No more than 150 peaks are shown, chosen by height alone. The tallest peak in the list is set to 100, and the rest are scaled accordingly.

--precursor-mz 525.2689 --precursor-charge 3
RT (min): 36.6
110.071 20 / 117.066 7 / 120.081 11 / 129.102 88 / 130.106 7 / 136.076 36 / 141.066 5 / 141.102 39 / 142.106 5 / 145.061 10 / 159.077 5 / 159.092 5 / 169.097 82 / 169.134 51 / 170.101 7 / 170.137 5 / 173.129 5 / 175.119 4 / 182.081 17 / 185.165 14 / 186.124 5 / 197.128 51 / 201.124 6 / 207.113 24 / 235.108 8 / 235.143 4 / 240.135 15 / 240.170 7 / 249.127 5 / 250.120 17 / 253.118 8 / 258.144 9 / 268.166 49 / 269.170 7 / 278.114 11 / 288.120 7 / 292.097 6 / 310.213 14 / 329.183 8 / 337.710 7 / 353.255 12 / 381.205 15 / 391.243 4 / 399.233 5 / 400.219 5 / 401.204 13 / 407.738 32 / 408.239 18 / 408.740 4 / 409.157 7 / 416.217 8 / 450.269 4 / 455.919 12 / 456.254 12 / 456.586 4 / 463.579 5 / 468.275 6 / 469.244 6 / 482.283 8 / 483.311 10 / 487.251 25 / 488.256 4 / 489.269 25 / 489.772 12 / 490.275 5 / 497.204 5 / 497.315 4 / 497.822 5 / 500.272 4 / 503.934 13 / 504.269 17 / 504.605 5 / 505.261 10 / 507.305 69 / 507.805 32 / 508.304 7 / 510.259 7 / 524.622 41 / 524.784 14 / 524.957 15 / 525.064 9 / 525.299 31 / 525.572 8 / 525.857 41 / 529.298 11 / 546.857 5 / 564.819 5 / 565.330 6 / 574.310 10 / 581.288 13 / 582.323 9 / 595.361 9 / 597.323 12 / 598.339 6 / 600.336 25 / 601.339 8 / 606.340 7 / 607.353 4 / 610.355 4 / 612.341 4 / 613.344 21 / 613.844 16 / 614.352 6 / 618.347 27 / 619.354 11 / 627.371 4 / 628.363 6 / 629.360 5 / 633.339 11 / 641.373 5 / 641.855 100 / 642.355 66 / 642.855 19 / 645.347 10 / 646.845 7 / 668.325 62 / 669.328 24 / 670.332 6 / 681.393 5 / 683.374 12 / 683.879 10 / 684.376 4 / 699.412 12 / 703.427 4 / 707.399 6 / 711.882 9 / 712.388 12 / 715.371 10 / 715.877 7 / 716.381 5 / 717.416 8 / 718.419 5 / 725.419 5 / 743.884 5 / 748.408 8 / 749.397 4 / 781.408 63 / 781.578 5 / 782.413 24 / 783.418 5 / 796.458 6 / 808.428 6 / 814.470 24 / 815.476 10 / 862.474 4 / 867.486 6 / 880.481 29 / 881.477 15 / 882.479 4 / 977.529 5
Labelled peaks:
| m/z | ion |
|---|---|
| 110.071 | H immonium |
| 117.066 | a2 |
| 136.076 | Y immonium |
| 145.061 | b2 |
| 292.097 | b3 |
| 482.283 | y4 |
| 503.934 | parent-CH4SO+++ |
| 504.269 | parent-CH4SO+++ M+1 |
| 504.605 | parent-CH4SO+++ M+2 |
| 507.305 | y8++ |
| 507.805 | y8++ M+1 |
| 508.304 | y8++ M+2 |
| 564.819 | y9++ |
| 613.344 | y10++ |
| 613.844 | y10++ M+1 |
| 633.339 | y11-NH3++ |
| 641.855 | y11++ |
| 642.355 | y11++ M+1 |
| 642.855 | y11++ M+2 |
| 683.374 | y12-CH4SO++ |
| 683.879 | y12-CH4SO++ M+1 |
| 684.376 | y12-CH4SO++ M+2 |
| 711.882 | y13-CH4SO++ |
| 712.388 | y13-CH4SO++ M+1 |
| 715.371 | y12++ |
| 715.877 | y12++ M+1 |
| 716.381 | y12++ M+2 |
| 743.884 | y13++ |
Possible peptides:
#1 SGM(ox)GPDYRVLVHRA (prob. 0.99)
Mods: oxidation on M3; Monoisotopic mass: 1572.7831 Da; Error: +1.1 ppm; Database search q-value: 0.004; Source protein: Proteasome subunit alpha type-2 (PSMA2, P25787); Residues: 77-90; Species: Homo sapiens; Neutral mass: 1572.785 Da; Order not fixed by the main ion series: Y7-L10, V11-A14
Likely co-fragmented peptide: APVISAEKAY [z=2] - b2 169.097, y1 182.081, y2 253.118, b3 268.166, y4 510.259, y6 668.325, y7 781.408, b8 796.458, y8 880.481, y9 977.529

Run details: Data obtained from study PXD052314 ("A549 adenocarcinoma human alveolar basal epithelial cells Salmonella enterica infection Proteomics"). Organisms in this study: Escherichia coli and Homo sapiens. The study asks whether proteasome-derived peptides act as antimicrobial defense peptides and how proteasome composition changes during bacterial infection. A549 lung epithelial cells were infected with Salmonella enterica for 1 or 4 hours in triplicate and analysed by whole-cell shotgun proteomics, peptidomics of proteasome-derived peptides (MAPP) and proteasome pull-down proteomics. No protease was used to prepare these peptides. The instrument was Orbitrap Exploris 480, and the fragmentation method was HCD.